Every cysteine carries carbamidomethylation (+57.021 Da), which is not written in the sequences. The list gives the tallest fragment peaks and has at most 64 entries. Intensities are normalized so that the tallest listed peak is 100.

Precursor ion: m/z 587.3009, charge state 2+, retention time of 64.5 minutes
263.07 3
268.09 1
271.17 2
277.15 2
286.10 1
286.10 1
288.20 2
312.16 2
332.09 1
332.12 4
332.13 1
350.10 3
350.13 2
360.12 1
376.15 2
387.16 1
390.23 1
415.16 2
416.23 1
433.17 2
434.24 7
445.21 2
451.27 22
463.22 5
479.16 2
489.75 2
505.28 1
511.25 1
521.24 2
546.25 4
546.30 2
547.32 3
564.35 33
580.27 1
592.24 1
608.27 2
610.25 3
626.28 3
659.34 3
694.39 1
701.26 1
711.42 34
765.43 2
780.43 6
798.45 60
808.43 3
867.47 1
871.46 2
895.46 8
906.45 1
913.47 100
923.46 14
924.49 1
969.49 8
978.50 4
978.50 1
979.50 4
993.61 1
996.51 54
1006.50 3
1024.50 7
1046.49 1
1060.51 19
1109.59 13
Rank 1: IM[+15.9949]DSFLYLR
Conf.: firm
Lower-ranked matches: n/a
PTMs: oxidation on M2 | Chemical formula: C54H84N12O15S | Monoisotopic mass: 1172.5900 Da | Error: -2.3 ppm | Bonds covered: 7 of 8 | Observed mass: 1172.587 Da
Assigned peaks:
913.47 → y7
798.45 → y6
996.51 → y8-CH4SO
711.42 → y5
564.35 → y4
451.27 → y3
1060.51 → y8
895.46 → y7-H2O
434.24 → y3-NH3
780.43 → y6-H2O
463.22 → int. DSFL
546.25 → b5-CH4SO
332.12 → int. DSF-H2O
547.32 → y4-NH3
263.07 → int. M[+15.9949]D
350.10 → int. M[+15.9949]DS
659.34 → b6-CH4SO
610.25 → b5
288.20 → y2
376.15 → b3
350.13 → int. DSF
271.17 → y2-NH3
312.16 → b3-CH4SO
694.39 → y5-NH3
511.25 → int. SFLY
592.24 → b5-H2O
332.09 → int. M[+15.9949]DS-H2O
390.23 → int. LYL

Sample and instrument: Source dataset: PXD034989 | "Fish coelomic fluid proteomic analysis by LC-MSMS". Digestion of the proteins employed trypsin. MS instrument: timsTOF Pro.